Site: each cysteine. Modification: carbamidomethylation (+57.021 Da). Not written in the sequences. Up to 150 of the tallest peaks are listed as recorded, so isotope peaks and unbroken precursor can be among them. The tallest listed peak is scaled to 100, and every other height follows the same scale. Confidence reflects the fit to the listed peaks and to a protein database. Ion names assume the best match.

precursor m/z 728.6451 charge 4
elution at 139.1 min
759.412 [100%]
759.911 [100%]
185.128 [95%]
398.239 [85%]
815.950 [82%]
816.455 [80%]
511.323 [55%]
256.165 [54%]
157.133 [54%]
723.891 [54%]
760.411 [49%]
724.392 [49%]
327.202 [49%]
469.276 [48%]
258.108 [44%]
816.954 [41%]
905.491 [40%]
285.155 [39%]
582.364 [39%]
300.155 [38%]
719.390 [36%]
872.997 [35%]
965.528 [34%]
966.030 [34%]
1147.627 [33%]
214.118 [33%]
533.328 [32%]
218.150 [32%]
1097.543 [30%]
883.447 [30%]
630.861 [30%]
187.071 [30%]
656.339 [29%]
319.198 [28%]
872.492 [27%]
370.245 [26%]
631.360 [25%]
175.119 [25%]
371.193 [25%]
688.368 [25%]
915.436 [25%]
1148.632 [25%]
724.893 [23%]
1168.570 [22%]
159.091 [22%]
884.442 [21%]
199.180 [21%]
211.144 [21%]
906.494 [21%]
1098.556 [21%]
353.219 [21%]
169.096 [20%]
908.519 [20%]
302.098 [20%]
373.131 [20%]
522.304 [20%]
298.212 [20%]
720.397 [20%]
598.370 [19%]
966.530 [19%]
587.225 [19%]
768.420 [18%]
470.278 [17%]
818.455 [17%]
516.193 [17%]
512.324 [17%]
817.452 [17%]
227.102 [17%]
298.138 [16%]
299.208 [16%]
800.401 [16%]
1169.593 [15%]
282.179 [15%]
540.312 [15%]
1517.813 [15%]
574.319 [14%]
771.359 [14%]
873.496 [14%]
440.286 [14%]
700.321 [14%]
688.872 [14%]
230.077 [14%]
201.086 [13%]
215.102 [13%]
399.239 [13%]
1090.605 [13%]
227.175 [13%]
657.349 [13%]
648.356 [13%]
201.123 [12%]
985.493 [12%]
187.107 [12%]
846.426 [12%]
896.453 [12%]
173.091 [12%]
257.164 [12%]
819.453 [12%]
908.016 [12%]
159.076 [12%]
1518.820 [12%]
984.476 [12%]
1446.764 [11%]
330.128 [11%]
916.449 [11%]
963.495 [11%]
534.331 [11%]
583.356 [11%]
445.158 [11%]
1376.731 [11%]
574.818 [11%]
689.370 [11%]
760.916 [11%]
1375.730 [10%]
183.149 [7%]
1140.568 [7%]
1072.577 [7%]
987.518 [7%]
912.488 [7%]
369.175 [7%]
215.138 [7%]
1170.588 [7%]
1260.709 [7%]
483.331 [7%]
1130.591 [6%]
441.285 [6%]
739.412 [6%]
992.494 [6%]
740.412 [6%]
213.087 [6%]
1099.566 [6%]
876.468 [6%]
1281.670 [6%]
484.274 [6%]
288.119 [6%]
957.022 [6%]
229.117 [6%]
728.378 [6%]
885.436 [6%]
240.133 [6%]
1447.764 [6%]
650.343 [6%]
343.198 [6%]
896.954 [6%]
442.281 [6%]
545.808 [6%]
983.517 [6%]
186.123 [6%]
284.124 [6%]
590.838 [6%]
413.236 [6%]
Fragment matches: [(759.41, "y16++"), (759.91, "y16++ isotope"), (185.13, "b2"), (398.24, "b5"), (815.95, "y17++"), (816.46, "y17++ isotope"), (511.32, "b6"), (256.17, "b3"), (157.13, "a2"), (723.89, "y15++"), (760.41, "y16++ 2nd isotope"), (724.39, "y15++ isotope"), (327.20, "b4"), (258.11, "int. AAD"), (816.95, "y17++ 2nd isotope"), (905.49, "y9"), (285.16, "int. AAAA"), (582.36, "b7"), (300.16, "int. DAL"), (719.39, "y7"), (873.00, "y18++ isotope"), (965.53, "y20++"), (966.03, "y20++ isotope"), (1147.63, "y12"), (214.12, "int. AAA"), (533.33, "y5"), (218.15, "y2"), (1097.54, "b12"), (883.45, "b10"), (630.86, "y13++"), (187.07, "int. AD"), (319.20, "y3"), (872.49, "y18++"), (370.25, "a5"), (631.36, "y13++ isotope"), (371.19, "int. LAAD"), (688.37, "y14++"), (1148.63, "y12 isotope"), (724.89, "y15++ 2nd isotope"), (1168.57, "b13"), (884.44, "b10 isotope"), (199.18, "int. LL-CO"), (906.49, "y9 isotope"), (1098.56, "b12 isotope"), (169.10, "int. SV-H2O"), (908.52, "y19++ isotope"), (302.10, "int. ADD"), (298.21, "int. ALL"), (720.40, "y7 isotope"), (966.53, "y20++ 2nd isotope"), (768.42, "b9"), (818.46, "y8"), (512.32, "b6 isotope"), (817.45, "y17++ 3rd isotope"), (299.21, "a4"), (1517.81, "y16"), (574.32, "y12++"), (873.50, "y18++ 2nd isotope"), (688.87, "y14++ isotope"), (215.10, "int. DV"), (399.24, "b5 isotope"), (1090.61, "y11"), (227.18, "int. LL"), (648.36, "y6"), (201.12, "y2-NH3"), (187.11, "int. SV"), (173.09, "int. TA"), (819.45, "y8 isotope"), (908.02, "y19++"), (159.08, "int. AD-CO"), (1518.82, "y16 isotope"), (1446.76, "y15"), (330.13, "int. DDV"), (534.33, "y5 isotope"), (445.16, "int. DDVD"), (1376.73, "b15-H2O"), (574.82, "y12++ isotope"), (689.37, "y14++ 2nd isotope"), (760.92, "y16++ 3rd isotope"), (1375.73, "y14"), (1072.58, "y22++"), (215.14, "int. TL"), (1260.71, "y13"), (483.33, "a6"), (1130.59, "y12-NH3"), (1099.57, "b12 2nd isotope"), (1281.67, "b14"), (288.12, "int. ADT"), (957.02, "y20-NH3++"), (229.12, "int. DL"), (1447.76, "y15 isotope"), (545.81, "y11++"), (186.12, "int. GK"), (413.24, "int. DALL")]
Peptide: IAAAALAADDVDALLAADLGGKSVADTLTAK - 0.99
Calculated mass: 2910.5550 Da
Precursor error: -1.3 ppm
Taxon: Ruegeria pomeroyi
Neutral mass: 2910.551 Da

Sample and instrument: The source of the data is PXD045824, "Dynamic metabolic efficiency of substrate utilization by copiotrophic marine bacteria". The study covers Alteromonas macleodii and Ruegeria pomeroyi DSS-3. The sample: strain: DSS-3; material: cells; medium: glucose + acetate. Proteins were cut into peptides with trypsin. Data acquired on Orbitrap Fusion.